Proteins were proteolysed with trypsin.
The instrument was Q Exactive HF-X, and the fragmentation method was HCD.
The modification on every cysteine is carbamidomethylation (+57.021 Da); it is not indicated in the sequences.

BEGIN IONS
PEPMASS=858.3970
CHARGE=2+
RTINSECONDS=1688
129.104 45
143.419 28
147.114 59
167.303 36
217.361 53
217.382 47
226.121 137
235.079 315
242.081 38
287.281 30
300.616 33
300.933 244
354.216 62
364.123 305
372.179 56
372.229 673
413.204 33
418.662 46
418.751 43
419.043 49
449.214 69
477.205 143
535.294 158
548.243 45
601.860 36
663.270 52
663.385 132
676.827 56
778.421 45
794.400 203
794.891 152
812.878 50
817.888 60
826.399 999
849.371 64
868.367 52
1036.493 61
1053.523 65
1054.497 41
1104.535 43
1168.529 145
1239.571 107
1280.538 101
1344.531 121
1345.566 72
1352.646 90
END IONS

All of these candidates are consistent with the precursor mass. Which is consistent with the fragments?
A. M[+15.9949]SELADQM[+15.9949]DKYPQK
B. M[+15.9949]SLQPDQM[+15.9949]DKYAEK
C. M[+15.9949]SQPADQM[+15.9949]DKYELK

A, that is, M[+15.9949]SELADQM[+15.9949]DKYPQK.

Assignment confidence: 99%
Peak annotations:
| m/z | ion |
|---|---|
| 147.11 | y1 |
| 372.23 | y3 |
| 535.29 | y4 |
| 663.39 | y5 |
| 778.42 | y6 |
| 1053.52 | y8 |
| 1168.53 | y9 |
| 1239.57 | y10 |
| 1352.65 | y11 |
| 676.83 | y11(2+) |
| 235.08 | b2 |
| 364.12 | b3 |
| 477.21 | b4 |
| 548.24 | b5 |
| 663.27 | b6 |
| 1344.53 | b11 |
| 129.10 | y1-H2O |
| 354.22 | y3-H2O |
| 1036.49 | y8-NH3 |
| 1104.54 | y9-CH4SO |
| 413.20 | b4-CH4SO |
| 849.37 | p-H2O(2+) |
| 226.12 | internal PQ |